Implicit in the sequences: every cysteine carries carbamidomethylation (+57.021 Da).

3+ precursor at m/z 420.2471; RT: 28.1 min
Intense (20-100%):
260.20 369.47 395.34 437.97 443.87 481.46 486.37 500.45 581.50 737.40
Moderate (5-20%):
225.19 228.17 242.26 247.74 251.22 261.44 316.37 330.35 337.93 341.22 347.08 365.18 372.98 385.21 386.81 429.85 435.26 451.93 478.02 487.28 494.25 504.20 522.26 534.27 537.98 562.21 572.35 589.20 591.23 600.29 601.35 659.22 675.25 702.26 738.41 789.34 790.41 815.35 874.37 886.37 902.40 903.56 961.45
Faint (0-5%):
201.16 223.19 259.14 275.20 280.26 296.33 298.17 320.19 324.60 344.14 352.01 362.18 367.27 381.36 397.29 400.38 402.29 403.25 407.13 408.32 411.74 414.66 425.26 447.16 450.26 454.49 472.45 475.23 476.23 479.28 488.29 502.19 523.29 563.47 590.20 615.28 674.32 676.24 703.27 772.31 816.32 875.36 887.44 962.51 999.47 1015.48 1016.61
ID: PSISHHLNILK
Confidence: firm
Lower-ranked matches: -
Mods: none
Chemical formula: C57H95N17O15
Calculated monoisotopic mass: 1257.7194 Da
Error: +0.1 ppm
Share of listed intensity explained: 50%
Bonds covered: 9 of 10
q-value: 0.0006
Protein match: Transcriptional repressor SdpR (sdpR, O32242)
Residues the ladder does not order: L10-K11
Peaks accounted for: 260.20 (y2); 372.98 (y3); 600.29 (y5); 737.40 (y6); 369.47 (y6++); 874.37 (y7); 437.97 (y7++); 961.45 (y8); 481.46 (y8++); 537.98 (y9++); 581.50 (y10++); 298.17 (b3); 385.21 (b4); 522.26 (b5); 659.22 (b6); 330.35 (b6++); 772.31 (b7); 386.81 (b7++); 886.37 (b8); 443.87 (b8++); 999.47 (b9); 500.45 (b9++); 523.29 (b5 13C); 601.35 (y5 13C); 738.41 (y6 13C); 875.36 (y7 13C); 887.44 (b8 13C); 962.51 (y8 13C)

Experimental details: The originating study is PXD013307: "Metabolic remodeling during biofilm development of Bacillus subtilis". Sample source (organism): Bacillus subtilis subsp. subtilis NCIB 3610 = ATCC 6051 = DSM 10. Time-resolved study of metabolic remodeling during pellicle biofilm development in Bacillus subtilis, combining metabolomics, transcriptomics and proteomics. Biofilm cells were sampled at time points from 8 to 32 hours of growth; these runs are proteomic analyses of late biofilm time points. Experimental condition: strain: NCIB 3610; material: pellicle biofilm cells; time: 28 h. For digestion, trypsin was used. Fragmentation = HCD. Expect fragment mass errors of up to 0.5 m/z.